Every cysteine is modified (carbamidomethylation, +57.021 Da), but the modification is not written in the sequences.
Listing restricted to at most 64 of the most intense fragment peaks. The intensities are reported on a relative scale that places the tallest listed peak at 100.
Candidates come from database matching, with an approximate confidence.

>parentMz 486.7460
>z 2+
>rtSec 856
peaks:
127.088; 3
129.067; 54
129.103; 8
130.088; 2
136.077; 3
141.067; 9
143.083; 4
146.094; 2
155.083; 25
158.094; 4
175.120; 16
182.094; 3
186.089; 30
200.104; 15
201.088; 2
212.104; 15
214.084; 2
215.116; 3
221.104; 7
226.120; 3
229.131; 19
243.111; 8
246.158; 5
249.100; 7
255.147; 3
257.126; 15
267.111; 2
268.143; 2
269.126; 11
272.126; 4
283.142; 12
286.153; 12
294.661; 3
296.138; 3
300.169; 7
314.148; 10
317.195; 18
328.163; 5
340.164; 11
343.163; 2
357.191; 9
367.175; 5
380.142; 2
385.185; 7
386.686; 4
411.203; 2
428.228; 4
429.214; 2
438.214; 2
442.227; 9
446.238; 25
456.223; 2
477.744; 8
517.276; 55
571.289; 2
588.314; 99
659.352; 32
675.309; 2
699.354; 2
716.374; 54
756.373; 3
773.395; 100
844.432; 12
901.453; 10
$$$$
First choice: AGAGGAAAEAAR
ID confidence: near certain, 99%
Mods: none | Formula: C38H65N15O15 | Calculated monoisotopic mass: 971.4785 Da | Error: -1.0 ppm | Share of listed intensity explained: 82% | Species: Trichoplusia ni | Order not fixed by the main ion series: none
Interpreted peaks:
129.067	b2
143.083	int. AA
158.094	y1-NH3
175.120	y1
182.094	b3-H2O
186.089	int. GAG
200.104	b3
201.088	int. AE
229.131	y2-NH3
243.111	int. GAGG
246.158	y2
257.126	b4
272.126	int. AAE
286.153	a5
294.661	y6++
296.138	b5-H2O
300.169	y3-NH3
314.148	b5
317.195	y3
343.163	int. AAAE
357.191	a6
367.175	b6-H2O
385.185	b6
428.228	y4-H2O
429.214	y4-NH3
438.214	b7-H2O
442.227	y11-H2O++
446.238	y4
456.223	b7
477.744	parent-H2O++
517.276	y5
571.289	y6-NH3
588.314	y6
659.352	y7
716.374	y8
756.373	y9-NH3
773.395	y9
844.432	y10
901.453	y11

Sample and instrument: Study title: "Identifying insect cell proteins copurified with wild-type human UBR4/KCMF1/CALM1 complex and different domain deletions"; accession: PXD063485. Source organism: Trichoplusia ni. Sample details: strain: High Five cells; material: purified recombinant human UBR4/KCMF1/CALM1 complex with copurified insect proteins; extract: HisTrap affinity and size-exclusion purification. The enzyme used for digestion was trypsin. Peptides were fragmented with HCD and the spectra were recorded on Orbitrap Exploris 480.